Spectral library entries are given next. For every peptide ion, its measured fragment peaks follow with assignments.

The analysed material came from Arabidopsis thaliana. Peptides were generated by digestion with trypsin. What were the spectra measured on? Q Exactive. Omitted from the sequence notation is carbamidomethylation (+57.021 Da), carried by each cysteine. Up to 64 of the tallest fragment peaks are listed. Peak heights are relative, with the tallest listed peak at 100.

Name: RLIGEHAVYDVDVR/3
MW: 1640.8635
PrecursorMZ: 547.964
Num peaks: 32
353.704 49 b6++
389.222 30 y3
438.762 15 b8++
457.289 32
488.291 9 y4
492.768 8
516.257 6
541.813 17
550.782 14
562.295 15
569.345 42 b5
577.802 12 b10++
587.326 9
603.311 10 y5
633.358 23
639.871 100
643.349 28
658.343 6
671.362 10
674.364 6
685.360 8
689.860 9
697.387 10
714.854 7
753.924 21
756.421 8
766.373 33 y6
774.409 20
777.440 10 b7
796.421 17
865.448 22 y7
873.484 9
How sure: 0.99

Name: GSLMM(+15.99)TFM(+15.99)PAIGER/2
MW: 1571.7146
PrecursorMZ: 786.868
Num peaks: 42
361.179 28 y3
403.232 9
465.279 8
474.255 10
545.310 4 y5
583.418 13
626.310 6
642.360 100 y6
656.307 6
698.457 5
725.400 18 y7-CH4SO
739.397 7
745.860 6
754.869 11 prec-CH4SO++
773.402 29
789.399 26 y7
812.450 26
872.462 22 y8-CH4SO
875.472 14
880.473 7
911.359 8
920.476 33
925.385 12
927.517 55
936.472 25 y8
939.494 24
973.514 29 y9-CH4SO
995.505 17
996.535 33
1021.529 65
1022.580 21
1037.514 36 y9
1040.609 14
1056.552 12
1089.523 24
1104.555 22
1109.536 33
1120.554 38 y10-CH4SO
1167.567 23
1184.548 13 y10
1192.575 21
1210.579 21
How sure: 0.98

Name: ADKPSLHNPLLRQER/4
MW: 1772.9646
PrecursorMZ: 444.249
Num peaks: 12
359.028 100
429.093 19
456.273 67 y7++
487.281 63 y12+++
513.296 72 y8++
521.229 16
529.975 19 y13+++
581.823 43 y9++
613.355 12
638.365 24 y10++
681.887 61 y11++
730.413 74 y12++
How sure: 0.99